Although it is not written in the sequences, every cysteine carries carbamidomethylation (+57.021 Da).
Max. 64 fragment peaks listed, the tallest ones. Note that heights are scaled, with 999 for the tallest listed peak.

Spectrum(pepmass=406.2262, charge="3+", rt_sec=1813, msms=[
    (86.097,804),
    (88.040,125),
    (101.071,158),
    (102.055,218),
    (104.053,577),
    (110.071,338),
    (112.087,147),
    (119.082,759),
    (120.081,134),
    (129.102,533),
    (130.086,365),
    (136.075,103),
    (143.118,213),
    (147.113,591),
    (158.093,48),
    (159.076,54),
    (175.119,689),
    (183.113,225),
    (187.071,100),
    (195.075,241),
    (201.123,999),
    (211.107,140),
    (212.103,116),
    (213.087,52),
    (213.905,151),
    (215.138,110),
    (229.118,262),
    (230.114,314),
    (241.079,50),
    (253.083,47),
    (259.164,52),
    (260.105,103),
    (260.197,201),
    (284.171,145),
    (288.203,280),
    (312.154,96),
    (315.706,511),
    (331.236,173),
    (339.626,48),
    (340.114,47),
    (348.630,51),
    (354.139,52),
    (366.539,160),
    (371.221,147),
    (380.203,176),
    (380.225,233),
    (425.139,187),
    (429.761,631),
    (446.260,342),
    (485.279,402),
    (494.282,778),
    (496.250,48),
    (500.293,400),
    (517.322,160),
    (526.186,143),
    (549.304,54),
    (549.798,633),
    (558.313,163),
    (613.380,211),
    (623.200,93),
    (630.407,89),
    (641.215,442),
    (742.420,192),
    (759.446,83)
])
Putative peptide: TQEVELSVRR (tentative) or TQEVEISVRR (tentative)
Observed mass: 1215.657 Da
Peak annotations, taking the likeliest candidate: 86.097 [Imm-L/I]; 101.071 [Imm-Q]; 102.055 [Imm-E]; 112.087 [Imm-R-NH3]; 158.093 [y1-NH3]; 175.119 [y1]; 183.113 [internal LS-H2O]; 201.123 [internal LS]; 211.107 [internal EV-H2O]; 212.103 [b2-H2O]; 213.087 [b2-NH3]; 229.118 [internal EV]; 230.114 [b2]; 259.164 [y4²⁺]; 315.706 [y5²⁺]; 371.221 [y6-H2O²⁺]; 380.225 [y6²⁺]; 429.761 [y7²⁺]; 485.279 [y8-H2O²⁺]; 494.282 [y8²⁺]; 500.293 [y4-NH3]; 517.322 [y4]; 549.304 [y9-H2O²⁺]; 549.798 [y9-NH3²⁺]; 558.313 [y9²⁺]; 613.380 [y5-NH3]; 630.407 [y5]; 742.420 [y6-NH3]; 759.446 [y6]

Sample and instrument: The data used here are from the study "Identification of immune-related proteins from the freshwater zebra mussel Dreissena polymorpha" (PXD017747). The sample originates from Dreissena polymorpha. Digestion: trypsin. For these measurements the instrument was Q Exactive HF.